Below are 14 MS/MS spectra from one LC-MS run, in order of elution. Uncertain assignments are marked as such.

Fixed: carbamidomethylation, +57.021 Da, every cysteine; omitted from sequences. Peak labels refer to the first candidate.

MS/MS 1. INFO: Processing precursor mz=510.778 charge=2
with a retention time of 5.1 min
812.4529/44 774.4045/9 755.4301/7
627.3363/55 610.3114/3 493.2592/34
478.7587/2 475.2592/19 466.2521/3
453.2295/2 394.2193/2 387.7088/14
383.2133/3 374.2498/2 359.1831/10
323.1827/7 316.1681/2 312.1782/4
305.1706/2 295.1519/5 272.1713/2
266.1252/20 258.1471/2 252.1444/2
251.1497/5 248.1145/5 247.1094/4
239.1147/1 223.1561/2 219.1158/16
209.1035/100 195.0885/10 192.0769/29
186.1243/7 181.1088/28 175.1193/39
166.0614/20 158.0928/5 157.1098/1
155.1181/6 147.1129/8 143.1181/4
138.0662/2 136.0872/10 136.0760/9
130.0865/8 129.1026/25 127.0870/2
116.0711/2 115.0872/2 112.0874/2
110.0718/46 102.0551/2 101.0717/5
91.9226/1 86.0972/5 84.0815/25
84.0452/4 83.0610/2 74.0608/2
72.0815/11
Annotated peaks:
- y1 +R, 175.12
- y2 +H, 312.18
- y3 +A, 383.21
- y5 +PF, 627.34
- y6 +K, 755.43
- y7 +G, 812.45
- y8++ +H, 475.26
- b2 +AH, 209.10
- b3 +G, 266.13
- b4 +K, 394.22
- y1-H2O, 157.11
- y1-NH3, 158.09
- y2-NH3, 295.15
- y5-NH3, 610.31
- b3-H2O, 248.11
- a2, 181.11
- GK internal, 186.12
- HG internal, 195.09
- PFA internal, 316.17
- HGK internal, 323.18
- immonium K-NH3, 84.08
- immonium H, 110.07
- immonium R-NH3, 112.09
Leading candidate: AHGKPFAHR - 0.99
PTMs: none
Source protein: Delta-1-pyrroline-5-carboxylate synthase (Aldh18a1, Q9Z110)
Location: 56-64
Organism: Mus musculus

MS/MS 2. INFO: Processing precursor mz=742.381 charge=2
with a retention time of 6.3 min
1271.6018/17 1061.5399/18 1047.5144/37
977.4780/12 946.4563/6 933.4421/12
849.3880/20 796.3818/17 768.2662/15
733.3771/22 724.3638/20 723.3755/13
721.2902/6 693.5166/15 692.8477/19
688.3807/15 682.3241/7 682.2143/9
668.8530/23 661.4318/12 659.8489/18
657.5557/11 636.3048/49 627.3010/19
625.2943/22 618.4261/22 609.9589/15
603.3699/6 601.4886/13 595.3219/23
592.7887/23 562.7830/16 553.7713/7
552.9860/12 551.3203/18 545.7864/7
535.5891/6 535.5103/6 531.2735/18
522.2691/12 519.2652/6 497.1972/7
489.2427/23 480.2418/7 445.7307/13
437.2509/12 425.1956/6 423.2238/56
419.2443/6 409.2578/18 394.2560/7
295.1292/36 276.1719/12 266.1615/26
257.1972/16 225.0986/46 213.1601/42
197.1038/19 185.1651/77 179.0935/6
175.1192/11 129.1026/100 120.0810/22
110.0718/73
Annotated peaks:
- y2 +FE, 295.13
- y3 +K, 423.22
- y4 +K, 551.32
- y5 +H, 688.38
- y7 +EE, 946.46
- y8 +T, 1047.51
- y9++ +H, 592.79
- y10 +S, 1271.60
- y10++, 636.30
- y11++ +L, 692.85
- b2 +VL, 213.16
- b4 +SH, 437.25
- b7 +TEE, 796.38
- b8 +H, 933.44
- b9 +K, 1061.54
- b9++, 531.27
- b10++ +K, 595.32
- b11++ +F, 668.85
- y10-H2O++, 627.30
- b4-H2O, 419.24
- b9-H2O++, 522.27
- b11-H2O++, 659.85
- a2, 185.17
- a4, 409.26
- prec-H2O++, 733.38
- SH-CO internal, 197.10
- SH internal, 225.10
- KK internal, 257.20
- HK internal, 266.16
- KF internal, 276.17
- HKK internal, 394.26
- HTEE internal, 497.20
- immonium H, 110.07
- immonium F, 120.08
Leading candidate: VLSHTEEHKKFE - 0.99
PTMs: none
Source protein: Very-long-chain (3R)-3-hydroxyacyl-CoA dehydratase 2 (Hacd2, Q9D3B1)
Location: 243-254
Organism: Mus musculus

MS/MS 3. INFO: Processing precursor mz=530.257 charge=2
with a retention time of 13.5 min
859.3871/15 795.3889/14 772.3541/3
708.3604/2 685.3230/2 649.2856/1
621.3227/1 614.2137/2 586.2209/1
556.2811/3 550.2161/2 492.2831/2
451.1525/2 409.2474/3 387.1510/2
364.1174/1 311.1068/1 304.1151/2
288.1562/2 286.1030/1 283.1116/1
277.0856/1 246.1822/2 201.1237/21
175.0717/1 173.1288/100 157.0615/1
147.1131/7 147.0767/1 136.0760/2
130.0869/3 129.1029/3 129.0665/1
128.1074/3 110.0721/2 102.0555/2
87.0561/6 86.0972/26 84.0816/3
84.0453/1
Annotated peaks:
- y1 +K, 147.11
- y2 +V, 246.18
- y3 +Y, 409.25
- y4 +M[Oxidation], 556.28
- y5 +E, 685.32
- y6 +S, 772.35
- y7 +S, 859.39
- b2 +SL, 201.12
- b3 +S, 288.16
- y1-H2O, 129.10
- y1-NH3, 130.09
- y4-CH4SO, 492.28
- y5-CH4SO, 621.32
- y6-CH4SO, 708.36
- y7-CH4SO, 795.39
- a2, 173.13
- SS-CO internal, 147.08
- SS-H2O internal, 157.06
- SS internal, 175.07
- EM[Oxidation] internal, 277.09
- M[Oxidation]Y-CO internal, 283.11
- SSE-H2O internal, 286.10
- SSE internal, 304.12
- M[Oxidation]Y internal, 311.11
- SEM[Oxidation] internal, 364.12
- SSEM[Oxidation] internal, 451.15
- immonium E-H2O, 84.05
- immonium K-NH3, 84.08
- immonium L/I, 86.10
- immonium E, 102.06
- immonium Y, 136.08
Leading candidate: SLSSEM[Oxidation]YVK - 0.99
PTMs: oxidation on M6
Source protein: Coagulation factor V (F5, O88783)
Location: 2102-2110
Organism: Mus musculus

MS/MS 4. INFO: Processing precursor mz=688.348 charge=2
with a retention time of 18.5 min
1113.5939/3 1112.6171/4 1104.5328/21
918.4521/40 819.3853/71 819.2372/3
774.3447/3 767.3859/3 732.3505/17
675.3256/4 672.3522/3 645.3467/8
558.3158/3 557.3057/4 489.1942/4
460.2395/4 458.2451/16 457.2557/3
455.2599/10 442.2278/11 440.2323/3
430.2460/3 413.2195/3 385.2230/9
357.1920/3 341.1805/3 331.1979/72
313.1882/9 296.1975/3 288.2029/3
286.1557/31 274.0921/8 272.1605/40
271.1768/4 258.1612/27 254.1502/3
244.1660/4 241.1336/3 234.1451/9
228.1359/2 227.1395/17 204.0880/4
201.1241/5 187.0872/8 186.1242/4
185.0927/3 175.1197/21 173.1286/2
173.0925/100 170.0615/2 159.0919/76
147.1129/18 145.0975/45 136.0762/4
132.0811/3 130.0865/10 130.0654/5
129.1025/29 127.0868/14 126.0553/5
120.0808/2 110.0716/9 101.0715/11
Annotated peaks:
- y1 +K, 147.11
- y2 +S, 234.15
- y3 +P, 331.20
- y4 +E, 460.24
- y6 +SQ, 675.33
- y7 +G, 732.35
- y8 +S, 819.39
- y9 +V, 918.45
- y10 +W, 1104.53
- b2 +TA, 173.09
- b3 +V, 272.16
- b4 +W, 458.25
- b5 +V, 557.31
- y1-H2O, 129.10
- y1-NH3, 130.09
- y3-H2O, 313.19
- y4-H2O, 442.23
- b3-H2O, 254.15
- b4-H2O, 440.23
- a2, 145.10
- a3, 244.17
- a4, 430.25
- PS internal, 185.09
- VW-CO internal, 258.16
- VW internal, 286.16
- AVW internal, 357.19
- VWV internal, 385.22
- immonium Q, 101.07
- immonium W, 159.09
Leading candidate: TAVWVSGSQEPSK - 0.99
PTMs: none
Source protein: Endothelial protein C receptor (Procr, Q64695)
Location: 151-163
Organism: Mus musculus

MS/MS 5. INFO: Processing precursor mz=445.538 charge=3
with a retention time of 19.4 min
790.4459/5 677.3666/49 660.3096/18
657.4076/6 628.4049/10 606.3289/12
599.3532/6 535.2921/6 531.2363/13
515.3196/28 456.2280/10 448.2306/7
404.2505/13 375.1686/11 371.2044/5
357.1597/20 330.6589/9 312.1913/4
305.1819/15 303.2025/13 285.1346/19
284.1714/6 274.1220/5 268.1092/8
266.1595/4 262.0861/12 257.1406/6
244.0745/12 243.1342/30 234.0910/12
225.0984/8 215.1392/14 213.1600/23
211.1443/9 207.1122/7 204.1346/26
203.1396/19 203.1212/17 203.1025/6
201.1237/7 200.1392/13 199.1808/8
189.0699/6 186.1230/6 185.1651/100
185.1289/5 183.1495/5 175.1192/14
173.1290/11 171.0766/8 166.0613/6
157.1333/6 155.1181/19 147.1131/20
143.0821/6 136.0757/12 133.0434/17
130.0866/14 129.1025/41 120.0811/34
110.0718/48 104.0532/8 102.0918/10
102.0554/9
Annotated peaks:
- y1 +K, 147.11
- y2 +H, 284.17
- y3 +S, 371.20
- y4 +C, 531.24
- b2 +FH, 285.13
- y1-H2O, 129.10
- y1-NH3, 130.09
- y2-H2O, 266.16
- a2, 257.14
- immonium H, 110.07
- immonium F, 120.08
- immonium C(cam), 133.04
Leading candidate: FHFGDSLCSHK - 0.99
PTMs: only the fixed ones
Source protein: Mitochondrial-processing peptidase subunit beta (Pmpcb, Q9CXT8)
Location: 258-268
Organism: Mus musculus
Likely interfering peptide: CTLPLTGK (2+), giving y2 204.13, b2 262.09, y3 305.18, b3 375.17, y5 515.32, y6 628.40

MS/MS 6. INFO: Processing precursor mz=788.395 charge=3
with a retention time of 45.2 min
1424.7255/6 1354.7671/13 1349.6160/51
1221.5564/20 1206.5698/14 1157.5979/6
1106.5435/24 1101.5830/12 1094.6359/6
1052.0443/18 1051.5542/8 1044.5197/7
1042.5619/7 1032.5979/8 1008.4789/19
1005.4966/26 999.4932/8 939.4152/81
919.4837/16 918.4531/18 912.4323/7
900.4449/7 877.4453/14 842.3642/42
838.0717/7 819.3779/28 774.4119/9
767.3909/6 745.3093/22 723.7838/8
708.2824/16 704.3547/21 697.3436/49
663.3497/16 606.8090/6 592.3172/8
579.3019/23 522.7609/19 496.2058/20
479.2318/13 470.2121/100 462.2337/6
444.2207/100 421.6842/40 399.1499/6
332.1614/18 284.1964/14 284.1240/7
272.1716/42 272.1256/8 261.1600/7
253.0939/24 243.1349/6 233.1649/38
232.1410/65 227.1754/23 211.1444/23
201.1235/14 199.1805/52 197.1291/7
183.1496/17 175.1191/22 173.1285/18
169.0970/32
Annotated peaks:
- y1 +R, 175.12
- y2 +G, 232.14
- y4 +PD, 444.22
- y7 +GED, 745.31
- y8 +P, 842.36
- y8++, 421.68
- y9 +P, 939.42
- y9++, 470.21
- y12 +PAV, 1206.57
- b2 +IP, 211.14
- b5 +AYF, 592.32
- b9, 1042.56
- b10 +D, 1157.60
- b10++, 579.30
- b12++ +PA, 663.35
- a2, 183.15
- PA internal, 169.10
- TV-CO internal, 173.13
- VP internal, 197.13
- TV internal, 201.12
- FI-CO internal, 233.16
- HD internal, 253.09
- FI internal, 261.16
- DPA internal, 284.12
- PAY internal, 332.16
- PGED internal, 399.15
- PAYF internal, 479.23
- PPGED internal, 496.21
Leading candidate: IPAYFITVHDPAVPPGEDPDGR - 0.99
PTMs: none
Source protein: Valine--tRNA ligase (Vars1, Q9Z1Q9)
Location: 730-751
Organism: Mus musculus

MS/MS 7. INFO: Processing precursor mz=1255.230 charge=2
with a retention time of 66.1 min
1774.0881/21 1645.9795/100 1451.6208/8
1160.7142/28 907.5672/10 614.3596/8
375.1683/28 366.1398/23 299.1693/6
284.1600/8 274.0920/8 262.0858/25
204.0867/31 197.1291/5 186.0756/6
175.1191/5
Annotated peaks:
- y1 +R, 175.12
- y8, 907.57
- y11 +PGV, 1160.71
- y16, 1645.98
- y17 +K, 1774.09
- b2 +TC, 262.09
- b3 +L, 375.17
- VP internal, 197.13
Leading candidate: TCLITFKPGAFIPGVPVQPVVLR - 0.90
PTMs: only the fixed ones
Source protein: Lysophosphatidylcholine acyltransferase 1 (Lpcat1, Q3TFD2)
Location: 215-237
Organism: Mus musculus

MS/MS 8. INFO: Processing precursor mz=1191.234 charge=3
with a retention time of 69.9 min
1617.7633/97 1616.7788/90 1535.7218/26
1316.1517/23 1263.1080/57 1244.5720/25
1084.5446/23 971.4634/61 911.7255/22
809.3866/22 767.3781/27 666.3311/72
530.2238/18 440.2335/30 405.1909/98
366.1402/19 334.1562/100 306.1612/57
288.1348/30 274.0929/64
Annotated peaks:
- y3 +HQR, 440.23
- y5 +PE, 666.33
- y6 +T, 767.38
- y8 +GF, 971.46
- y9 +L, 1084.54
- y10 +C, 1244.57
- y13 +PFQ, 1616.78
- b2 +FW, 334.16
- b3 +A, 405.19
- b15-NH3, 1617.76
- a2, 306.16
Leading candidate: FWAVTAENEPTAGLFTGYPFQCLGFTPEHQR - 0.90
PTMs: only the fixed ones
Source protein: Lysosomal acid glucosylceramidase (Gba1, P17439)
Location: 246-276
Organism: Mus musculus

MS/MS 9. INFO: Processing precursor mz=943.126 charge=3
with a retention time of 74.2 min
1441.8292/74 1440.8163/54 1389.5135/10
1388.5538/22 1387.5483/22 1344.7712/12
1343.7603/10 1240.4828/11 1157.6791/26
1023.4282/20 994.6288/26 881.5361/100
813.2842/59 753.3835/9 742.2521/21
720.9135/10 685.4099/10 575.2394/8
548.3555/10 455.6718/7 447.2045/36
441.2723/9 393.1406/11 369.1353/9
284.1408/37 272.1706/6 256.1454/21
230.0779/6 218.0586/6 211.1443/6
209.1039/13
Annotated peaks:
- y4, 548.36
- y5 +H, 685.41
- y7 +PV, 881.54
- y7++, 441.27
- y8 +L, 994.63
- y9 +Y, 1157.68
- y10 +W, 1343.76
- y11 +P, 1440.82
- y11++, 720.91
- b2 +AH, 209.10
- b3 +C, 369.14
- b6 +EED, 742.25
- b7 +A, 813.28
- b8++ +P, 455.67
- b9 +L, 1023.43
- b11 +CG, 1240.48
- b12 +F, 1387.55
- PL internal, 211.14
- CG internal, 218.06
- PW-CO internal, 256.15
- PW internal, 284.14
- PWY internal, 447.20
- y10 M+1, 1344.77
- b12 M+1, 1388.55
- y11 M+1, 1441.83
Leading candidate: AHCEEDAPLCGFPWYLPVHFLIR - 0.99
PTMs: only the fixed ones
Source protein: Endoplasmic reticulum metallopeptidase 1 (Ermp1, Q3UVK0)
Location: 729-751
Organism: Mus musculus

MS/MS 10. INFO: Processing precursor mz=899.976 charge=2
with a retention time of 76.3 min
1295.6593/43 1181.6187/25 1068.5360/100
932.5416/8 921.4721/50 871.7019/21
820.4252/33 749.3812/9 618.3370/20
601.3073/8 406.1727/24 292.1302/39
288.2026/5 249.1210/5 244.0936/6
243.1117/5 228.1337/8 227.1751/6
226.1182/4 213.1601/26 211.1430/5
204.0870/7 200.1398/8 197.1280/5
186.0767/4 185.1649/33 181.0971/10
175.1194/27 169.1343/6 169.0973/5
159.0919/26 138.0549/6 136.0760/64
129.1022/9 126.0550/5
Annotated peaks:
- y1 +R, 175.12
- y2 +I, 288.20
- y5 +QAM, 618.34
- y6 +M, 749.38
- y7 +A, 820.43
- y8 +T, 921.47
- y9 +F, 1068.54
- y11 +NI, 1295.66
- b2 +LV, 213.16
- b10, 1181.62
- b5-NH3, 601.31
- a2, 185.16
- NI-CO internal, 200.14
- NI internal, 228.13
- QN internal, 243.11
- YQ internal, 292.13
- YQN internal, 406.17
- immonium Y, 136.08
Leading candidate: LVYQNIFTAMQAMIR - 0.99
PTMs: none

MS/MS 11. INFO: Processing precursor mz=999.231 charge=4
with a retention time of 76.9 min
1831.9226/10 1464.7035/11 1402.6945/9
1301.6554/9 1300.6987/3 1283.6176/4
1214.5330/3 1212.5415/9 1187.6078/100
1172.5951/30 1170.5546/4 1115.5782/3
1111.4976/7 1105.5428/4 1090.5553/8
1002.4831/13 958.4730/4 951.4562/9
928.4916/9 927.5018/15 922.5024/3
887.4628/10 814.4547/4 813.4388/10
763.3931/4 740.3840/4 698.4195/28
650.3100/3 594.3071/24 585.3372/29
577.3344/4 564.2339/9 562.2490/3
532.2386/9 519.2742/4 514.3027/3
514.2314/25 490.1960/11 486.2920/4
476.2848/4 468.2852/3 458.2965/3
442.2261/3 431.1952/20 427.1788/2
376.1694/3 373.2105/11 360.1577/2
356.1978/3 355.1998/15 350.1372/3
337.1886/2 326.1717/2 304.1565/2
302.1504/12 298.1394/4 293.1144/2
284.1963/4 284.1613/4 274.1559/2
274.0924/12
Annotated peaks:
- y5, 585.34
- y6 +L, 698.42
- y7 +D, 813.44
- y8 +N, 927.50
- y9 +Y, 1090.56
- y10 +P, 1187.61
- y10++, 594.31
- y11 +I, 1300.70
- y16, 1831.92
- b4, 373.21
- b5 +I, 486.29
- y23-NH3++, 1283.62
- b3-H2O, 284.16
- b4-H2O, 355.20
- b5-H2O, 468.29
- a5, 458.30
- FGP internal, 302.15
- DLP internal, 326.17
- PFM internal, 376.17
- PGFE internal, 431.20
- PYND internal, 490.20
- PGFET internal, 532.24
- PTSYD internal, 564.23
Leading candidate: TLSAISSSTDPTSYDGFGPFMPGFETIPYNDLPALER - 0.90
PTMs: none
Source protein: Ornithine aminotransferase, mitochondrial (Oat, P29758)
Location: 181-217
Organism: Mus musculus

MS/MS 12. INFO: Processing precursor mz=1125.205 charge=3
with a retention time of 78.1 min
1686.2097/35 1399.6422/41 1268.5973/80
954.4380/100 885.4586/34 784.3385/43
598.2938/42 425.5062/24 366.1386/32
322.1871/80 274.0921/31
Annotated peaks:
- y2 +FR, 322.19
- y6, 784.34
- y8 +AV, 954.44
- y11 +NSL, 1268.60
- y12 +M, 1399.64
Leading candidate: KKM[Oxidation]DLIDLEDETIDAEVMNSLAVTMDDFR - 0.60

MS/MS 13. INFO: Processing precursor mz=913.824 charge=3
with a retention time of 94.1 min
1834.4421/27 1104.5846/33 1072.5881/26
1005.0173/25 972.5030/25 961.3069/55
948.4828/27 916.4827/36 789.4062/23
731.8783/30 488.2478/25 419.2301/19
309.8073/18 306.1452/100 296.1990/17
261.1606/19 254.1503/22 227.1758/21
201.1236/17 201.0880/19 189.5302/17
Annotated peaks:
- y14++, 731.88
- y21++, 1104.58
- b3 +SAF, 306.15
- b4 +L, 419.23
- y21-CH4SO++, 1072.59
Leading candidate: SAFLLSILAFVDM[Oxidation]VARPSMGLAANTK - 0.30; else SAFLLSILAFVDMVARPSM[Oxidation]GLAANTK - 0.30

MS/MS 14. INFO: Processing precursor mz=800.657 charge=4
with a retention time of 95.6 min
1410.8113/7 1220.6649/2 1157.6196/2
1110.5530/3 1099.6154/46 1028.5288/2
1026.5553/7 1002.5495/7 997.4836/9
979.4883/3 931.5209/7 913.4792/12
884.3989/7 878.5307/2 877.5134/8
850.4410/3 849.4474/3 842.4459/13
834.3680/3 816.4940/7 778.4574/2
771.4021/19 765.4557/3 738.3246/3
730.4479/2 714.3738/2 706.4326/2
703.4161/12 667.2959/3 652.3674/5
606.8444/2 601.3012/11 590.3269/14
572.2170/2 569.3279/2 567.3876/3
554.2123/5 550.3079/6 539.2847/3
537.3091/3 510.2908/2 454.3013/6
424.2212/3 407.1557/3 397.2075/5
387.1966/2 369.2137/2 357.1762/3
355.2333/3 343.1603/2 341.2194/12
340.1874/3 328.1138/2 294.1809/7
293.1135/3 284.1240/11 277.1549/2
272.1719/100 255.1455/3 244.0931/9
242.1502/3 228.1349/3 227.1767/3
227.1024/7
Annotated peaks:
- y2 +PR, 272.17
- y3 +D, 387.20
- y5 +VD, 601.30
- y6 +L, 714.37
- y7 +G, 771.40
- y8 +A, 842.45
- y9 +A, 913.48
- y10 +I, 1026.56
- y11 +M, 1157.62
- b5, 572.22
- b8 +LAQ, 884.40
- b9 +L, 997.48
- b10 +L, 1110.55
- y2-NH3, 255.15
- b3-H2O, 328.11
- b5-H2O, 554.21
- b6-H2O, 667.30
- b7-H2O, 738.32
- b9-H2O, 979.49
- EP internal, 227.10
- LL internal, 227.18
- QL internal, 242.15
- DQ internal, 244.09
- IY internal, 277.15
- YE internal, 293.11
- PEL internal, 340.19
- AGLV internal, 341.22
- VDQ internal, 343.16
- QLL internal, 355.23
- DQI internal, 357.18
- YEN internal, 407.16
- QLLV internal, 454.30
- PELAQ internal, 539.28
- PELAQL internal, 652.37
Leading candidate: ESEPELAQLLVDQIYENAMIAAGLVDDPR - 0.90
PTMs: none
Source protein: Heat shock protein 75 kDa, mitochondrial (Trap1, Q9CQN1)
Location: 661-689
Organism: Mus musculus

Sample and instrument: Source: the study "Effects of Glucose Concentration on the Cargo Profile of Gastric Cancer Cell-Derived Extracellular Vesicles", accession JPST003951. Organism: Mus musculus. The proteins underwent trypsin digestion. Data acquired on Q Exactive.